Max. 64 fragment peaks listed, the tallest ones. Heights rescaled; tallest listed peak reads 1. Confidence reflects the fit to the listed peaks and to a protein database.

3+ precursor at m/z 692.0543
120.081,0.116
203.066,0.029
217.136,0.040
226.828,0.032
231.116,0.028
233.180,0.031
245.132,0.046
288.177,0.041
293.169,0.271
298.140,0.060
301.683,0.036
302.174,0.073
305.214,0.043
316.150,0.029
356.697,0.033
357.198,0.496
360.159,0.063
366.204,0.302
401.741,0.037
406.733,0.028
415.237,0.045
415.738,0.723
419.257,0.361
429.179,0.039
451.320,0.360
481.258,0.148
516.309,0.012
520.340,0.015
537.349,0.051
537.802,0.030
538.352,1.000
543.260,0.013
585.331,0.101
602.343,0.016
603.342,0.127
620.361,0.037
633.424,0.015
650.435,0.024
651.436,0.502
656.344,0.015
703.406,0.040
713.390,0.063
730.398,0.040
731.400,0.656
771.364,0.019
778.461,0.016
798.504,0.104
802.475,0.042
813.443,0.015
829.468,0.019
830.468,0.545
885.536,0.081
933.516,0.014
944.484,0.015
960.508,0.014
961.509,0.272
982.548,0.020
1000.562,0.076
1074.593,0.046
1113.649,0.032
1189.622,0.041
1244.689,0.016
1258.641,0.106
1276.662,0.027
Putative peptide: [TMTpro]-NPSQVMLDSFISK[TMTpro]
Conf.: 0.99
Modifications: a TMTpro tag on the N-terminus and a TMTpro tag on K13 | Molecular formula: C80[13C]14H154N18[15N]4O27S | Theoretical neutral mass: 2073.1426 Da | Precursor error: -0.7 ppm | Intensity explained: 67% | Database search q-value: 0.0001 | Protein's organism: Bdellovibrio bacteriovorus | Residues the ladder does not order: none
Assignments:
- 120.081: Imm-F
- 203.066: internal DS
- 217.136: internal ML-CO
- 231.116: internal VM
- 245.132: internal ML
- 298.140: internal LDS-H2O
- 305.214: intact tag
- 316.150: internal LDS
- 360.159: internal MLD
- 419.257: b(1)
- 451.320: y(1)
- 516.309: b(2)
- 520.340: y(2)-H2O
- 538.352: y(2)
- 543.260: internal PSQVM
- 585.331: b(3)-H2O
- 603.342: b(3)
- 633.424: y(3)-H2O
- 651.436: y(3)
- 656.344: internal PSQVML
- 703.406: a(4)
- 713.390: b(4)-H2O
- 731.400: b(4)
- 798.504: y(4)
- 802.475: a(5)
- 813.443: b(5)-NH3
- 830.468: b(5)
- 885.536: y(5)
- 933.516: a(6)
- 944.484: b(6)-NH3
- 961.509: b(6)
- 982.548: y(6)-H2O
- 1000.562: y(6)
- 1074.593: b(7)
- 1113.649: y(7)
- 1189.622: b(8)
- 1244.689: y(8)
- 1258.641: b(9)-H2O
- 1276.662: b(9)

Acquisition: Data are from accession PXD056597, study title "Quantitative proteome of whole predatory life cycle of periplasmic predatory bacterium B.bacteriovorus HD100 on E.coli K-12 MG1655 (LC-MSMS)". Sample source (organism): Bdellovibrio bacteriovorus HD100. Sample details: strain: HD100 and K-12 MG1655; material: cell pellet; genotype: wild type; medium: Ca/HEPES buffer. Digestion: trypsin. These spectra were measured on Orbitrap Fusion Lumos.